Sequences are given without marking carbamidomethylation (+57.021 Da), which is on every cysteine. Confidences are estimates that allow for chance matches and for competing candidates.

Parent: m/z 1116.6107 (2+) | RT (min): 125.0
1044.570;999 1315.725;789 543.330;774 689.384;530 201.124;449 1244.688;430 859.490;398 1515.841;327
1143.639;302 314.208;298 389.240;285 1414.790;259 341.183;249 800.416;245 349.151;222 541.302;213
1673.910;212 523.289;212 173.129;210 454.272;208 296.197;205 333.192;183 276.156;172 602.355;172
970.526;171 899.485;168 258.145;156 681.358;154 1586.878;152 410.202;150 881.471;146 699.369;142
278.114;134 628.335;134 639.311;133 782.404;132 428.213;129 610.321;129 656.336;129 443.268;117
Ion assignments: [(276.156, "y2 +EK"), (389.240, "y3 +I"), (602.355, "y5 +NV"), (689.384, "y6 +S"), (859.490, "y8 +GI"), (1044.570, "y10 +GQ"), (1143.639, "y11 +V"), (1244.688, "y12 +T"), (1315.725, "y13 +A"), (1414.790, "y14 +V"), (1515.841, "y15 +T"), (1586.878, "y16 +A"), (1673.910, "y17 +S"), (201.124, "b2 +SL"), (314.208, "b3 +L"), (258.145, "y2-H2O"), (296.197, "b3-H2O"), (541.302, "b6-H2O"), (628.335, "b7-H2O"), (699.369, "b8-H2O"), (800.416, "b9-H2O"), (899.485, "b10-H2O"), (970.526, "b11-H2O"), (173.129, "a2")]
Rank 1: SLLSSASATVATVGQGISNVIEK
ID confidence: 99%
Next best: n/a
Modified residues: none
Formula: C95H166N26O35
Precursor mass error: +2.7 ppm
Intensity explained: 70%
Bond coverage: 15 of 22
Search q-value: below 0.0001
Protein match: Protein FAM114A2 (Fam114a2, Q8VE88)
Protein positions: 88-110
Taxon: Mus musculus
Precursor neutral mass: 2231.207 Da

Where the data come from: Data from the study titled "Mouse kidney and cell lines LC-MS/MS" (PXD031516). Biological source: Mus musculus. Proteins were cut into peptides with trypsin. Acquired with HCD fragmentation.